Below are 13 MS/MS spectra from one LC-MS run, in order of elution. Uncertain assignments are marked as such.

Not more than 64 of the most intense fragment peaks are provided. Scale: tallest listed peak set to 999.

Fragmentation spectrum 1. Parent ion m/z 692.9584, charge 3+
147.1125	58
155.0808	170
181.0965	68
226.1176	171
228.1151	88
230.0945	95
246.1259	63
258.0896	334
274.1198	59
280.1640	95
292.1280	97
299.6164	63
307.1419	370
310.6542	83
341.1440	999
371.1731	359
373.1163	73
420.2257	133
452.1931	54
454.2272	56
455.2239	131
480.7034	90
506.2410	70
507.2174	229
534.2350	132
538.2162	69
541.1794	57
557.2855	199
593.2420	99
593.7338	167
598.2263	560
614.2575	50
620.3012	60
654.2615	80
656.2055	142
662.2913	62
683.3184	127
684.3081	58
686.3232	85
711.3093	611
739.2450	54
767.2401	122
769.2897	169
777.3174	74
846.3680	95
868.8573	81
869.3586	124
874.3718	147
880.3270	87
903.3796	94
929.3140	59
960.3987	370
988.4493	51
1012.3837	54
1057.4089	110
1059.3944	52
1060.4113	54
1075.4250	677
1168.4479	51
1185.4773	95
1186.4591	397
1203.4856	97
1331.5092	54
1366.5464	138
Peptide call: PGADPC(+57.02)LYQN(+0.98)GGC(+57.02)EHIC(+57.02)K
Confidence in the match: 0.99
Alternatives: nothing close
Mods: carbamidomethylation on C6, deamidation on N10, carbamidomethylation on C13 and carbamidomethylation on C17
Chemical formula: C85H129N25O30S3
Error: +1.7 ppm
Intensity explained: 77%
Protein's organism: Homo sapiens
Measured neutral mass: 2075.853 Da
Fragment matches: 147.11 (y1), 307.14 (y2), 420.23 (y3), 557.29 (y4), 686.32 (y5), 903.38 (y7), 452.19 (y7++), 960.40 (y8), 480.70 (y8++), 1075.43 (y9), 538.22 (y9++), 1203.49 (y10), 1366.55 (y11), 868.86 (y14++), 155.08 (b2), 226.12 (b3), 341.14 (b4), 598.23 (b6), 711.31 (b7), 874.37 (b8), 1057.41 (y9-H2O), 1185.48 (y10-H2O), 1186.46 (y10-NH3), 593.24 (y10-H2O++), 593.73 (y10-NH3++), 683.32 (a7), 230.09 (internal PC(+57.02)-CO), 246.13 (internal C(+57.02)L-CO), 258.09 (internal PC(+57.02)), 274.12 (internal C(+57.02)L), 292.13 (internal YQ), 371.17 (internal PC(+57.02)L), 373.12 (internal DPC(+57.02)), 534.24 (internal PC(+57.02)LY), 662.29 (internal PC(+57.02)LYQ), 777.32 (internal PC(+57.02)LYQN(+0.98)), 869.36 (y14++ iso1)

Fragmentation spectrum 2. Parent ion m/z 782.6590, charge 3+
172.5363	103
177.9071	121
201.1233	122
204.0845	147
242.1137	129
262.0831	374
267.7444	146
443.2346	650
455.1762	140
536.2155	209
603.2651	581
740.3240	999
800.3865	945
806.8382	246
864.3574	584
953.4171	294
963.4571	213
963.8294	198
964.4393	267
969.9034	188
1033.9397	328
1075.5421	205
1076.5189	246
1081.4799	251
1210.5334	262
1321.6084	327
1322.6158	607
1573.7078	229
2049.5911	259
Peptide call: TC(+57.02)QDIDEC(+57.02)LEQNVHC(+57.02)GPNR via the M+1 peak
Confidence in the match: 0.55
Alternatives: TC(+57.02)Q(+0.98)DIDEC(+57.02)LEQNVHC(+57.02)GPNR, probability 0.30
Either deamidation, or the instrument picked a heavier isotope.
Protein's organism: Homo sapiens
Measured neutral mass: 2344.955 Da (M+1 peak)
Fragment matches, assuming the first: 443.23 (y4), 603.27 (y5), 740.32 (y6), 953.42 (y8), 1081.48 (y9), 1210.53 (y10), 806.84 (y13++), 864.36 (y14++), 262.08 (b2), 969.90 (y16-NH3++), 1033.94 (y17-NH3++)

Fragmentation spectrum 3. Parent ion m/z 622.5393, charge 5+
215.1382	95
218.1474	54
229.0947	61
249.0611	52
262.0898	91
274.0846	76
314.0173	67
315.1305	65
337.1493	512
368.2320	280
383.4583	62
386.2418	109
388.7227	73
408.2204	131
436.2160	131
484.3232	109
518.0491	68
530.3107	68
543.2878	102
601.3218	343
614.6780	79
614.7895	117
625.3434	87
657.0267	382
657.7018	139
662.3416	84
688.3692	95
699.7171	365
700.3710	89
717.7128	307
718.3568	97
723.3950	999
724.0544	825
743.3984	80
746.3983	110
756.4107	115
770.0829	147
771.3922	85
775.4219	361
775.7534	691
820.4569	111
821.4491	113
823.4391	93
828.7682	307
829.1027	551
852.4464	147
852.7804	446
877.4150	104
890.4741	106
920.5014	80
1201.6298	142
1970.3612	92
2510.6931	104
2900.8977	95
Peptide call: AAQGLLAC(+57.02)GVAQGALRSNYVLKGHRDVQR
Confidence in the match: 0.90
Alternatives: nothing close
Mods: carbamidomethylation on C8
Chemical formula: C132H222N46O39S
Error: +2.5 ppm
Intensity explained: 38%
Protein's organism: Homo sapiens
Measured neutral mass: 3107.660 Da
Fragment matches: 657.03 (y17+++), 699.72 (y18+++), 723.40 (y19+++), 756.41 (y20+++), 775.42 (y21+++), 828.77 (y22+++), 852.45 (y23+++), 775.75 (y21+++ iso1), 829.10 (y22+++ iso1)

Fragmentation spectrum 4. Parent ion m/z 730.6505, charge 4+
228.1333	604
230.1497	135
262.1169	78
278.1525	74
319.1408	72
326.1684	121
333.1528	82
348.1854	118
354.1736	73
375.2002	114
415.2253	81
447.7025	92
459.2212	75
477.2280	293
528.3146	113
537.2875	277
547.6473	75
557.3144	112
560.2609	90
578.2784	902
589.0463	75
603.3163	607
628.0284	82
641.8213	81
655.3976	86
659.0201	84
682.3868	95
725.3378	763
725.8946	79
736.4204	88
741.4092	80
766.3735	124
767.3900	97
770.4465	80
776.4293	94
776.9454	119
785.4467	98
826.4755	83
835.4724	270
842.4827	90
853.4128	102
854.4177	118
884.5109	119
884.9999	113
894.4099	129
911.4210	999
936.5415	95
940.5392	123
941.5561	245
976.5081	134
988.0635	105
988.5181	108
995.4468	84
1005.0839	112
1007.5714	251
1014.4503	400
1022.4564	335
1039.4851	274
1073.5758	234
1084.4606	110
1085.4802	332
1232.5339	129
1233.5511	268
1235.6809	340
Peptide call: TKANIKWVKENKEVVLQWFTENSK
Confidence in the match: 0.99
Alternatives: nothing close
Mods: none
Chemical formula: C134H211N35O38
Error: +2.6 ppm
Intensity explained: 49%
Protein's organism: Homo sapiens
Measured neutral mass: 2918.573 Da
Fragment matches: 348.19 (y3), 477.23 (y4), 578.28 (y5), 725.34 (y6), 911.42 (y7), 1039.49 (y8), 230.15 (b2), 415.23 (b4), 528.31 (b5), 842.48 (b7), 941.56 (b8), 785.45 (b13++), 884.51 (b15++), 1005.08 (b17++), 459.22 (y4-H2O), 560.26 (y5-H2O), 354.17 (y6-H2O++), 894.41 (y7-NH3), 447.70 (y7-NH3++), 1022.46 (y8-NH3), 776.43 (b13-H2O++), 826.48 (b14-NH3++), 228.13 (internal NI)

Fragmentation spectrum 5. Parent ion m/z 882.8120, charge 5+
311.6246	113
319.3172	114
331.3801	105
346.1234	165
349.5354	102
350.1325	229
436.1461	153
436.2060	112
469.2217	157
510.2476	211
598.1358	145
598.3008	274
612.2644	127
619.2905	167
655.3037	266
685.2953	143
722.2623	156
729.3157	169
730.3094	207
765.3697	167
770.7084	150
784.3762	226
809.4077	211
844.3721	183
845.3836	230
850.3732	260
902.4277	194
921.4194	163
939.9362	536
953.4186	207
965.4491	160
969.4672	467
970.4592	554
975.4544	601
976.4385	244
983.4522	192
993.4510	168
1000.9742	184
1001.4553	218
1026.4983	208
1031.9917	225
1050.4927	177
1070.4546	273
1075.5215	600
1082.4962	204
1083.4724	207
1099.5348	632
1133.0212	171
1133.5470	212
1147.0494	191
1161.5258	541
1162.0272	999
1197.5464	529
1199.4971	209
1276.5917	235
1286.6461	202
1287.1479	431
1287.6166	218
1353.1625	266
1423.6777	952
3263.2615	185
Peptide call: VGDEKNFYELNIGEYSGTAGDSLAGNFHPEVQWWASHQR via the M+1 peak
Confidence in the match: 0.90
Alternatives: nothing close
Mods: none
Chemical formula: C197H278N54O63
Intensity explained: 44%
Protein's organism: Homo sapiens
Measured neutral mass: 4409.024 Da (M+1 peak)
Fragment matches: 598.30 (y5), 784.38 (y6), 970.46 (y7), 1423.68 (y11), 939.94 (y15++), 975.45 (y16++), 1031.99 (y17++), 1075.52 (y18++), 1133.02 (y19++), 1161.53 (y20++), 953.42 (b8), 655.30 (b11++), 510.25 (y4-NH3), 845.38 (y13-H2O++), 902.43 (y14-H2O++), 921.42 (b16-NH3++), 350.13 (internal GEY), 1162.03 (y20++ iso1)

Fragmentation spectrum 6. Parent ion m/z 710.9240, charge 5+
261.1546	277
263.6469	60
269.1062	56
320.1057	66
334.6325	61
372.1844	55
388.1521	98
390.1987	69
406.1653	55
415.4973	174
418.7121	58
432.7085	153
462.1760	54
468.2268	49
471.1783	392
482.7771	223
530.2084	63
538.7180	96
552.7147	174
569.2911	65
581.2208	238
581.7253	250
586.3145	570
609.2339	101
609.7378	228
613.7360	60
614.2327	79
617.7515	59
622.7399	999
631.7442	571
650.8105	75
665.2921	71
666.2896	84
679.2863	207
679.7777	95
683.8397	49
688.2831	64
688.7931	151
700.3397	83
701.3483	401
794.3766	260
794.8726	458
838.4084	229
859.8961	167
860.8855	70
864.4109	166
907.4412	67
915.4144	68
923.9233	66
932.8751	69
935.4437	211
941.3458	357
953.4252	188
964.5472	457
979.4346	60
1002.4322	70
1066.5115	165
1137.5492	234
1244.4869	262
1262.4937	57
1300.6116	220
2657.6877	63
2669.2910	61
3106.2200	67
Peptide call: HMHFDGTDYGTLLSQQMGMVYALDHDPVENK via the M+1 peak
Confidence in the match: 0.90
Alternatives: nothing close
Mods: none
Chemical formula: C154H229N41O50S3
Intensity explained: 70%
Protein's organism: Homo sapiens
Measured neutral mass: 3549.584 Da (M+1 peak)
Fragment matches: 261.15 (y2), 390.20 (y3), 586.31 (y5), 701.35 (y6), 838.41 (y7), 953.43 (y8), 1066.51 (y9), 1137.55 (y10), 1300.61 (y11), 650.81 (y11++), 700.34 (y12++), 794.38 (y14++), 859.90 (y15++), 923.92 (y16++), 269.11 (b2), 406.17 (b3), 334.63 (b5++), 941.35 (b8), 471.18 (b8++), 552.71 (b9++), 581.22 (b10++), 1262.49 (b11), 631.74 (b11++), 688.28 (b12++), 372.18 (y3-H2O), 915.41 (y16-NH3++), 979.43 (y17-NH3++), 388.15 (b3-H2O), 462.18 (b8-H2O++), 1244.49 (b11-H2O), 622.74 (b11-H2O++), 679.29 (b12-H2O++), 320.11 (internal MGM), 581.73 (b10++ iso1), 794.87 (y14++ iso1)

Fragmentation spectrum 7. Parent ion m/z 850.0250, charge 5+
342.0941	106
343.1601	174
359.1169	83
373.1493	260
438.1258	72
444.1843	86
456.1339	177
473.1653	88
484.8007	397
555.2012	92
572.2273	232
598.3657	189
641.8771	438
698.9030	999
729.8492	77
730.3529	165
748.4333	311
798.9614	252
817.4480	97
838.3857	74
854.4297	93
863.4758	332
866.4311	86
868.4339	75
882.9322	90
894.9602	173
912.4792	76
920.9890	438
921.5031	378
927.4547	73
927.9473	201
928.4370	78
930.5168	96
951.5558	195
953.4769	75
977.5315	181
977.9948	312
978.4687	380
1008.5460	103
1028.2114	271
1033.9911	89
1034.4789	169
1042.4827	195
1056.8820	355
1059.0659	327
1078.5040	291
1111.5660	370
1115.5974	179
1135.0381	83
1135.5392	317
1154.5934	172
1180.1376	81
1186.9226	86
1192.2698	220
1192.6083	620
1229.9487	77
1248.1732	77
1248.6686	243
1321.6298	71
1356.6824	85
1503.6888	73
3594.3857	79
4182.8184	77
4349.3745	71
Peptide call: DNENVVNEYSSELEKHQ(+0.98)LYIDETVNSNIPTNLRVLR
Confidence in the match: 0.55
Alternatives: DNENVVN(+0.98)EYSSELEKHQLYIDETVNSNIPTNLRVLR, probability 0.25; DNENVVNEYSSELEKHQLYIDETVNSNIPTNLRVLR via the M+1 peak, probability 0.20
Protein's organism: Homo sapiens
Measured neutral mass: 4245.089 Da
Fragment matches, assuming the first: 484.80 (y8++), 598.37 (y10++), 641.88 (y11++), 698.90 (y12++), 748.43 (y13++), 798.96 (y14++), 863.48 (y15++), 920.99 (y16++), 977.53 (y17++), 1059.07 (y18++), 1115.60 (y19++), 1180.14 (y20++), 1248.67 (y21++), 1028.21 (y26+++), 1111.57 (y28+++), 1154.59 (y29+++), 1192.61 (y30+++), 359.12 (b3), 473.17 (b4), 572.23 (b5), 951.56 (y8-NH3), 912.48 (y16-NH3++), 342.09 (b3-NH3), 456.13 (b4-NH3), 555.20 (b5-NH3), 343.16 (internal ENV)

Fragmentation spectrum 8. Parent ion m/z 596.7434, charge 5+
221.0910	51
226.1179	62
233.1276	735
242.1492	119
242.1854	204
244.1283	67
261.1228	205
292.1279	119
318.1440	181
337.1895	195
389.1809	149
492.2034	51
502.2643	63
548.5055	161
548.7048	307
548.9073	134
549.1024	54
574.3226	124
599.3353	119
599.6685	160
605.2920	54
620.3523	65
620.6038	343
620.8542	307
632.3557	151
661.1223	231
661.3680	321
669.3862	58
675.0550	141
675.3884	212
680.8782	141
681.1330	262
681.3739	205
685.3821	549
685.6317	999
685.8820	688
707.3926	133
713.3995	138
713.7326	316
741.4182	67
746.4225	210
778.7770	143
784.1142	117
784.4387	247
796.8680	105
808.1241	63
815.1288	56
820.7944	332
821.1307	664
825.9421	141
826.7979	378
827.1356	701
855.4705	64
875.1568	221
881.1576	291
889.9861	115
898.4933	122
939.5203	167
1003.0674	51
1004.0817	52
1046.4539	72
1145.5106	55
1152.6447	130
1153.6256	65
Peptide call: LKPYGALVDKVKSFTKRFIDNLRDR
Confidence in the match: 0.90
Alternatives: nothing close
Mods: none
Chemical formula: C136H223N39O36
Error: -0.4 ppm
Intensity explained: 34%
Protein's organism: Homo sapiens
Measured neutral mass: 2978.681 Da
Fragment matches: 337.19 (y5++), 898.49 (y14++), 599.34 (y14+++), 632.36 (y15+++), 675.06 (y16+++), 713.40 (y17+++), 746.42 (y18+++), 784.11 (y19+++), 826.80 (y21+++), 881.16 (y22+++), 548.51 (y23^5), 242.19 (b2), 825.94 (y13-NH3++), 889.99 (y14-NH3++), 1003.07 (y16-H2O++), 939.52 (b9-H2O), 548.70 (y23^5 iso1), 548.91 (y23^5 iso2), 599.67 (y14+++ iso1), 675.39 (y16+++ iso1), 713.73 (y17+++ iso1), 827.14 (y21+++ iso1)

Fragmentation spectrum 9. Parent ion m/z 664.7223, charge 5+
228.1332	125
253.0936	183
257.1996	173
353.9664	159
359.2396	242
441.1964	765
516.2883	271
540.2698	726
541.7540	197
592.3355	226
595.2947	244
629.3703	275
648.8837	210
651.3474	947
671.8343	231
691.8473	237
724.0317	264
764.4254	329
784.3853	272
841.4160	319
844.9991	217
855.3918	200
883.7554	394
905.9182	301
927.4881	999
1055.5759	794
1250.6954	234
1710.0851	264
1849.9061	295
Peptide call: PEVDVMC(+57.02)TAFHDNEETFLKKYLYEIAR via the M+1 peak
Confidence in the match: 0.90
Alternatives: nothing close
Mods: carbamidomethylation on C7
Chemical formula: C149H224N36O46S2
Intensity explained: 54%
Protein's organism: Homo sapiens
Measured neutral mass: 3318.575 Da (M+1 peak)
Fragment matches: 359.24 (y3), 651.35 (y5), 764.43 (y6), 927.49 (y7), 1055.58 (y8), 592.34 (y9++), 648.88 (y10++), 441.20 (b4), 540.27 (b5), 253.09 (internal HD)

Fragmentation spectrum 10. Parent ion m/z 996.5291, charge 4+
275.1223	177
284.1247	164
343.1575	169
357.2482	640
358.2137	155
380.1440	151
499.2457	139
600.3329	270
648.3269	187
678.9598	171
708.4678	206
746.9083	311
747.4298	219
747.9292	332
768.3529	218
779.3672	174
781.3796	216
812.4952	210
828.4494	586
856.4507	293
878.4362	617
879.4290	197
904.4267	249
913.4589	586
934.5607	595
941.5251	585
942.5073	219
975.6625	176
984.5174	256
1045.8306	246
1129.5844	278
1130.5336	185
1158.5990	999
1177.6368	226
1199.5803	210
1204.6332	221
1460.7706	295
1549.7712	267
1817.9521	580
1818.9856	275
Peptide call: AILDKLHNLNSNWFPEGSKPFIYQEVIDLGGEPIK via the M+1 peak
Confidence in the match: 0.55
Alternatives: nothing close
Measured neutral mass: 3982.087 Da (M+1 peak)
Fragment matches: 357.25 (y3), 600.33 (y6), 828.45 (y8), 941.53 (y9), 1460.77 (y13), 1817.95 (y16), 1158.60 (y21++), 284.12 (internal PEG), 343.16 (internal DLGG), 358.21 (internal PFI), 499.25 (internal PEGSK)

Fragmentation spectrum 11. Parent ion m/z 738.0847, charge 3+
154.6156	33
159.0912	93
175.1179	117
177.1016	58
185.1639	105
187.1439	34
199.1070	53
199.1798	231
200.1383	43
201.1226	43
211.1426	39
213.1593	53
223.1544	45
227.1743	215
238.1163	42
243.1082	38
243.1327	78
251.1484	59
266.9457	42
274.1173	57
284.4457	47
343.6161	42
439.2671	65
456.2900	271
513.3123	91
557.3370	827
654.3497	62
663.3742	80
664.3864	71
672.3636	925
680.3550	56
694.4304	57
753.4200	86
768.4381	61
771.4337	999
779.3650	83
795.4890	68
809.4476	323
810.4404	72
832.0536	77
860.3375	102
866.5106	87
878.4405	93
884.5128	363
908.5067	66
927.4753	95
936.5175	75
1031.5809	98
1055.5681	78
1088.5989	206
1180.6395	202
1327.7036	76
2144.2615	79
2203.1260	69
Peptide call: LLVGPTTLAQEGFLVDTPLAR via the M+1 peak
Confidence in the match: 0.90
Alternatives: nothing close
Mods: none
Chemical formula: C101H167N25O30
Intensity explained: 68%
Protein's organism: Homo sapiens
Measured neutral mass: 2211.232 Da (M+1 peak)
Fragment matches: 175.12 (y1), 456.29 (y4), 557.34 (y5), 672.36 (y6), 771.43 (y7), 884.51 (y8), 1031.58 (y9), 1088.60 (y10), 227.17 (b2), 795.49 (b8), 1180.64 (b12), 1327.70 (b13), 439.27 (y4-NH3), 654.35 (y6-H2O), 753.42 (y7-H2O), 866.51 (y8-H2O), 199.18 (a2), 185.16 (internal LV-CO), 199.11 (internal PT), 211.14 (internal PL), 213.16 (internal LV)

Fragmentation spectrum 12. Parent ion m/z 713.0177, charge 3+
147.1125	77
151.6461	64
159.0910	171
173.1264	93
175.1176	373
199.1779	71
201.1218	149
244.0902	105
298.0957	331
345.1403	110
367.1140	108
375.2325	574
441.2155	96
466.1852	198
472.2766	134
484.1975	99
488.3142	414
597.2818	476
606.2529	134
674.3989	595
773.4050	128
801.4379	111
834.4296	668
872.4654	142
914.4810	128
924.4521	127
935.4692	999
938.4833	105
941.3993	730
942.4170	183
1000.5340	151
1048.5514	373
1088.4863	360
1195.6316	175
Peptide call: C(+57.02)HSVITQDFLTC(+57.02)WLSIR via the M+1 peak
Confidence in the match: 0.90
Alternatives: nothing close
Mods: carbamidomethylation on C1 and carbamidomethylation on C12
Chemical formula: C94H146N26O27S2
Intensity explained: 81%
Protein's organism: Homo sapiens
Measured neutral mass: 2136.031 Da (M+1 peak)
Fragment matches: 175.12 (y1), 375.23 (y3), 488.31 (y4), 674.40 (y5), 834.43 (y6), 935.47 (y7), 1048.55 (y8), 1195.63 (y9), 298.10 (b2), 484.20 (b4), 597.28 (b5), 941.40 (b8), 1088.49 (b9), 367.11 (b3-H2O), 466.19 (b4-H2O), 173.13 (internal LS-CO), 201.12 (internal LS), 244.09 (internal QD), 345.14 (internal TQD), 159.09 (immonium W)

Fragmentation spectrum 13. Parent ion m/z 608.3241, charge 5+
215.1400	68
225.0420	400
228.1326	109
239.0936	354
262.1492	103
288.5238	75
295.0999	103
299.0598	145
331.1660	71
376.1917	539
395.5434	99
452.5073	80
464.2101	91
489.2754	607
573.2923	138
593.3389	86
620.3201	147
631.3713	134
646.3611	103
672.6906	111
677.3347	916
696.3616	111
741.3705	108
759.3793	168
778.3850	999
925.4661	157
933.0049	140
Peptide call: NANSLEAKLKEMQKFFGLPITGMLNSR
Confidence in the match: 0.60
Alternatives: nothing close
Measured neutral mass: 3036.584 Da
Fragment matches: 262.15 (y2), 376.19 (y3), 489.28 (y4), 620.32 (y5), 677.33 (y6), 778.39 (y7), 215.14 (internal IT), 228.13 (internal LN)

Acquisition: The sample derives from Homo sapiens. Recorded for this sample: material: urine; method: MStern blot, Q Exactive, 75 min gradient, DDA. Digestion protease: trypsin. The technique used to fragment the peptides was HCD.